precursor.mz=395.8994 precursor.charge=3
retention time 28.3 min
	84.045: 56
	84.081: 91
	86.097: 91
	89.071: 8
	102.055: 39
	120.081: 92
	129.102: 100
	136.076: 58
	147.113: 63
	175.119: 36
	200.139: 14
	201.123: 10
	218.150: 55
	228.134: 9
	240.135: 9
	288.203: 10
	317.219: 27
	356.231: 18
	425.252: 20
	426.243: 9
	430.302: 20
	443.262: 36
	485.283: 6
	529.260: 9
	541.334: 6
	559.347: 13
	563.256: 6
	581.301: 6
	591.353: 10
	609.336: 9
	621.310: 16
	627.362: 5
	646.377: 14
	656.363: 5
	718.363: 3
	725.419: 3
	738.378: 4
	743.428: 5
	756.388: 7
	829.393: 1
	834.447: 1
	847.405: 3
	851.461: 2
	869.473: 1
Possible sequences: {"KQVSPSELVAK": "very high"}
PTMs: none
Monoisotopic mass: 1184.6765 Da
Precursor mass error: -0.1 ppm
Cleavages seen: 8 of 10
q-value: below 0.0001
Protein: BEN domain-containing protein 3 (Bend3, Q6PAL0)
Neutral mass: 1184.676 Da
Annotation: 129.102: y1-H2O, 120.081: b2-H2O(2+), 86.097: L/I immonium, 84.081: K-NH3 immonium, 147.113: y1, 84.045: E-H2O immonium, 218.150: y2, 102.055: E immonium, 443.262: b4, 317.219: y3, 430.302: y4, 425.252: b4-H2O, 356.231: b3, 646.377: y6, 200.139: y2-H2O, 559.347: y5, 201.123: y2-NH3, 240.135: b2-NH3, 228.134: internal QV, 609.336: b6-H2O, 756.388: b7, 541.334: y5-H2O, 743.428: y7, 738.378: b7-H2O, 725.419: y7-H2O, 851.461: b8-H2O, 869.473: b8

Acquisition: The sample analysed here came from Mus musculus. Sample conditions: material: nuclear extract; extract: GFP-trap immunoprecipitate. The digest was prepared with trypsin. Fragmentation was carried out by HCD, with Q Exactive HF-X as the instrument.